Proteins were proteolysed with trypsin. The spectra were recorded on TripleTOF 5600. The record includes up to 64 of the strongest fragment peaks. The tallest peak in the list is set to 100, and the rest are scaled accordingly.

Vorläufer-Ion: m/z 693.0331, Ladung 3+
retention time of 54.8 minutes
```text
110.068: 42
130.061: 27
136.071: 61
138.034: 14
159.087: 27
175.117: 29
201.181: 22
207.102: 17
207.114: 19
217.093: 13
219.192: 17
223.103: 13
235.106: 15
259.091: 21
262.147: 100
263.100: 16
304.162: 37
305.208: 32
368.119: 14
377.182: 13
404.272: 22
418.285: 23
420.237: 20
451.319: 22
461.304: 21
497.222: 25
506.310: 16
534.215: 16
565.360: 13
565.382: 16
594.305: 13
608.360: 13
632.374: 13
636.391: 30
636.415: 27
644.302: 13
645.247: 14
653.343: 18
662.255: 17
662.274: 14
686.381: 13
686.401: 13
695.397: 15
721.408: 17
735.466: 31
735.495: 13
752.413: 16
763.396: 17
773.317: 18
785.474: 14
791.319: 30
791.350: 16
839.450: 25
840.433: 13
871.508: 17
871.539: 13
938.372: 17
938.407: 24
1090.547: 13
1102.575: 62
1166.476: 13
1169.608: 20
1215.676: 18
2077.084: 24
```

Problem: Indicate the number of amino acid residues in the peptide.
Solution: 15 residues in total.

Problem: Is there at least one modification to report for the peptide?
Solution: Yes, it is modified: an iTRAQ 8-plex tag on the N-terminus and deamidation on N13.

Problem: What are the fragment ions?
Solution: 175.117 is y1+; 262.147 is y2+; 377.182 is y3+; 1090.547 is y9+; 418.285 is b1+; 565.360 is b2+; 636.391 is b3+; 735.466 is b4+; 1102.575 is b7+; 1215.676 is b8+; 2077.084 is prec+; 368.119 is HDD internal; 110.068 is H immonium; 305.208 is whole tag

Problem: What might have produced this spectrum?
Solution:
* [+304.2054]-IFAVHDDIVSWLN[+0.9840]SR (firm)

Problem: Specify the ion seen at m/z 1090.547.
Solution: m/z 1090.547, ion y9+, the last 9 residues (DIVSWLNSR), charge 1+.

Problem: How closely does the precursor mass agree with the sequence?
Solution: Theoretical m/z = 693.0388, thus error = -8.3 ppm.

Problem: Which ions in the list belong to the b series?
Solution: b1, b2, b3, b4, b7 and b8.

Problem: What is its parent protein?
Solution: Serine aminopeptidase S33 domain-containing protein (Ahy_A05g022244, A0A445D078), residues 396 to 410 (not unique: other genes encoding it, 1).